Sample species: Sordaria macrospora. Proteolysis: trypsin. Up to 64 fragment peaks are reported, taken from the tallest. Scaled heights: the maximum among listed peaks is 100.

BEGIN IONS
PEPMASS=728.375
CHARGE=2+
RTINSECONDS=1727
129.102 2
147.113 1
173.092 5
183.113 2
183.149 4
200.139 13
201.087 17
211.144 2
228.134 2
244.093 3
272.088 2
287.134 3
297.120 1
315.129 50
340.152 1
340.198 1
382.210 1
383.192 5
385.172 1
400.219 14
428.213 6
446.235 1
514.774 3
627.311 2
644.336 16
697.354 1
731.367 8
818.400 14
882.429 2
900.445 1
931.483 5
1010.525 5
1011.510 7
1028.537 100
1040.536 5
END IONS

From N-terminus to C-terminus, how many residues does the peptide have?
Its length is 14 residues.

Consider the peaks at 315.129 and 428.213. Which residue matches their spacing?
Observed 113.084, residue mass 113.084, matched to leucine or isoleucine (L/I).

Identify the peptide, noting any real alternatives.
AENIPLSSPTNGQK
How sure: almost certain, 99%

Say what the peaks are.
147.113  y1+
446.235  y4+
644.336  y6+
731.367  y7+
818.400  y8+
931.483  y9+
1028.537  y10+
514.774  y10++
201.087  b2+
315.129  b3+
428.213  b4+
129.102  y1-H2O+
627.311  y6-NH3+
1011.510  y10-NH3+
297.120  b3-H2O+
173.092  a2+
287.134  a3+
400.219  a4+
183.149  internal IP-CO
200.139  internal NI-CO
211.144  internal IP
228.134  internal NI
244.093  internal EN

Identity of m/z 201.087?
Ion b2+ is the peak at m/z 201.087: the first 2 residues (AE), charge 1+.